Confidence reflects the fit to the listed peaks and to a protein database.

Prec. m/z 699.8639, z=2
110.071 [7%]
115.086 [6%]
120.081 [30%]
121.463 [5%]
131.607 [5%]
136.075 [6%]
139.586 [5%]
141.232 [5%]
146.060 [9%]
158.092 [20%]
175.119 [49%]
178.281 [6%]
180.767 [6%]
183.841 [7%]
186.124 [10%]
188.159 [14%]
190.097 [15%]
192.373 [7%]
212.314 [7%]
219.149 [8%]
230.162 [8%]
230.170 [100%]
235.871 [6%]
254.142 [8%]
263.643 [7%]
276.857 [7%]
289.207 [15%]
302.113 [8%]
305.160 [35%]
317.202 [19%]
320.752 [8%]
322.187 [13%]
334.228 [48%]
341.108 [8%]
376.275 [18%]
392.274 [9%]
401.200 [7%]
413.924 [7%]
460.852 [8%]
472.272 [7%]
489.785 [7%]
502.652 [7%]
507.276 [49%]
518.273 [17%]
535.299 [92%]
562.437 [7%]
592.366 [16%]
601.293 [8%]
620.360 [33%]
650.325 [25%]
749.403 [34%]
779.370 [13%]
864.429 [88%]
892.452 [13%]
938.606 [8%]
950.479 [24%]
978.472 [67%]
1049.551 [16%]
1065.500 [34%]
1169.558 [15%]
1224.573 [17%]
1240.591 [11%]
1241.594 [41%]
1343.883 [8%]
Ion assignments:
- immonium F, 120.08
- y1-NH3+, 158.09
- y1+, 175.12
- tag ion, 230.17
- a1+, 289.21
- y2-NH3+, 305.16
- b1+, 317.20
- y2+, 322.19
- b2+, 507.28
- y4-NH3+, 518.27
- y4+, 535.30
- a3+, 592.37
- b3+, 620.36
- y5+, 650.33
- b4+, 749.40
- y6+, 779.37
- b5+, 864.43
- y7+, 892.45
- a6+, 950.48
- b6+, 978.47
- y8-NH3+, 1065.50
Best match: (+229.16)-SW(+3.99)IEDNVFR
Confidence: 90%
Modified residues: a TMT 6/10/11-plex tag on the N-terminus and oxidation to kynurenine on W2 | Elemental formula: C60[13C]4H96N15[15N]O19 | Error: -0.7 ppm | Share of listed intensity explained: 64% | Backbone bonds with an ion: 8 of 8 | Protein: Cytoplasmic polyadenylation element-binding protein 2 (Cpeb2, Q812E0) | Location: 123-131 | Observed mass: 1397.713 Da | Stretches of unproven order: none

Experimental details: Derived from Mus musculus. Conditions of this sample: strain: C57BL/6J; genotype: wild type. Protease used: trypsin. Tandem mass spectra were obtained on Orbitrap Fusion Lumos.